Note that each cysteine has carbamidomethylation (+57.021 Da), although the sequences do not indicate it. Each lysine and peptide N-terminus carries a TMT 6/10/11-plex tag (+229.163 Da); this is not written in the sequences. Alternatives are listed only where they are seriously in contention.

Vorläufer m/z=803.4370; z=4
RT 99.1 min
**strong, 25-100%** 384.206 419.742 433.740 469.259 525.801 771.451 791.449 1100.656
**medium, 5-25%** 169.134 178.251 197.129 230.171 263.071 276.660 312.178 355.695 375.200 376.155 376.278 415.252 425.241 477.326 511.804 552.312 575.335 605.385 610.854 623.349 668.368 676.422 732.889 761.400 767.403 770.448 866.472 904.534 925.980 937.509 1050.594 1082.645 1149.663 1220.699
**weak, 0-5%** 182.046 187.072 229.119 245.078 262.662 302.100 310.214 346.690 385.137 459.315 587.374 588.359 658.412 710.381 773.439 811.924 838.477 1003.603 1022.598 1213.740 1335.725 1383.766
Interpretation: NAHASGVALVADEGTIDM[Oxidation]LPVIDAQTK
Conf.: 99%
Mods: oxidation on M18; Formula: C133[13C]8H234N34[15N]2O46S; Monoisotopic mass: 3209.7008 Da; Mass error: +5.6 ppm; Explained intensity: 89%; Cleavages seen: 24 of 26; Protein: Uncharacterized protein (Dhaf_1263, B8G1A5); Location: 58-84; Neutral mass: 3209.719 Da; Stretches of unproven order: N1-A2, I16-D17
Labelled peaks:
376.278  y1 +K
477.326  y2 +T
605.385  y3 +Q
676.422  y4 +A
791.449  y5 +D
904.534  y6 +I
1003.603  y7 +V
1100.656  y8 +P
1213.740  y9 +L
415.252  b2 +NA
552.312  b3 +H
276.660  b3++
623.349  b4 +A
312.178  b4++
710.381  b5 +S
355.695  b5++
767.403  b6 +G
384.206  b6++
866.472  b7 +V
433.740  b7++
937.509  b8 +A
469.259  b8++
1050.594  b9 +L
525.801  b9++
1149.663  b10 +V
575.335  b10++
1220.699  b11 +A
610.854  b11++
1335.725  b12 +D
668.368  b12++
732.889  b13++ +E
761.400  b14++ +G
811.924  b15++ +T
925.980  b17++ +ID
459.315  y2-H2O
587.374  y3-H2O
588.359  y3-NH3
658.412  y4-H2O
773.439  y5-H2O
1082.645  y8-H2O
346.690  b5-H2O++
375.200  b6-H2O++
838.477  a7
1022.598  a9
169.134  internal PV-CO
187.072  internal AD
197.129  internal PV
229.119  internal ID
245.078  internal DE
263.071  internal DM[Oxidation]
302.100  internal DEG
310.214  internal LPV
376.155  internal IDM[Oxidation]
425.241  internal PVID
230.171  tag ion

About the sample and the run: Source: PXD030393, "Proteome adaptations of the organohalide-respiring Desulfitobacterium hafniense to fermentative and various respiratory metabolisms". The material is from Desulfitobacterium hafniense DCB-2. Sample details: strain: DCB-2; material: cells; extract: OFF-Gel peptide fraction; fraction: 01. Proteolysis: trypsin. Instrument = Orbitrap Fusion Lumos; fragmentation = HCD.